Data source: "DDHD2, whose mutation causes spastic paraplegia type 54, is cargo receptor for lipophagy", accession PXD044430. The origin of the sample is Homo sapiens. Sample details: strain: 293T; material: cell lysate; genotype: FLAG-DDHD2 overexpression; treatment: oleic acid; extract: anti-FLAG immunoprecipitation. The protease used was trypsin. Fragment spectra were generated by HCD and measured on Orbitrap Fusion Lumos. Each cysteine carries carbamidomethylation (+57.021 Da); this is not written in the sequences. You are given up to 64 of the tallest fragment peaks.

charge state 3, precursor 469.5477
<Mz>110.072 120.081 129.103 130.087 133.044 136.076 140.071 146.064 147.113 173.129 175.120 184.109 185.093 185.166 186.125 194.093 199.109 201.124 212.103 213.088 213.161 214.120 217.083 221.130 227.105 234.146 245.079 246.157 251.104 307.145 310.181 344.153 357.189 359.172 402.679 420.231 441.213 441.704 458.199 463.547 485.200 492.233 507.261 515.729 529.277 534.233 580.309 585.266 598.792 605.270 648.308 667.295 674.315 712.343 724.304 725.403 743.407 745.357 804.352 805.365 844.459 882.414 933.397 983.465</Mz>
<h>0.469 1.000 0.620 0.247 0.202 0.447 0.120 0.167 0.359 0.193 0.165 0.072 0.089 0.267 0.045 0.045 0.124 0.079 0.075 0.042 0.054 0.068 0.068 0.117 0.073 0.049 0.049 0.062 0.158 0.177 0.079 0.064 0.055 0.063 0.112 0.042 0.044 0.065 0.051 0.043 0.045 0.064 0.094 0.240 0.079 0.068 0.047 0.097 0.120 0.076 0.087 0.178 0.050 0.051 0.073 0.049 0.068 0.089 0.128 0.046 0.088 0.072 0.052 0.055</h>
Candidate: QTFPEHCSLCK (99%)
PTMs: only the fixed ones
Formula: C59H91N17O19S2
Calculated mass: 1405.6119 Da
Error: +6.7 ppm
Explained intensity: 58%
Cleavages seen: 8 of 10
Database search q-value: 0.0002
Organism: Homo sapiens
Order not shown by the fragments: Q1-F3
Fragment annotation: 147.113 y1, 307.145 y2, 420.231 y3, 507.261 y4, 667.295 y5, 804.352 y6, 402.679 y6^2+, 933.397 y7, 515.729 y8^2+, 344.153 y8^3+, 129.103 y1-18, 130.087 y1-17, 458.199 y7-18^2+, 212.103 b2-18, 213.088 b2-17, 359.172 b3-18, 585.266 b5-18, 485.200 b8-18^2+, 463.547 precursor-18^3+, 173.129 int. SL-28, 199.109 int. PE-28, 201.124 int. SL, 227.105 int. PE, 110.072 immonium H, 120.081 immonium F, 133.044 immonium C(cam)
Probably co-isolated: IVGGVTHANSYYK, charge 3, m/z 470.25; its peaks: 213.161 b2, 310.181 y2, 674.315 y5, 745.357 y6, 882.414 y7, 983.465 y8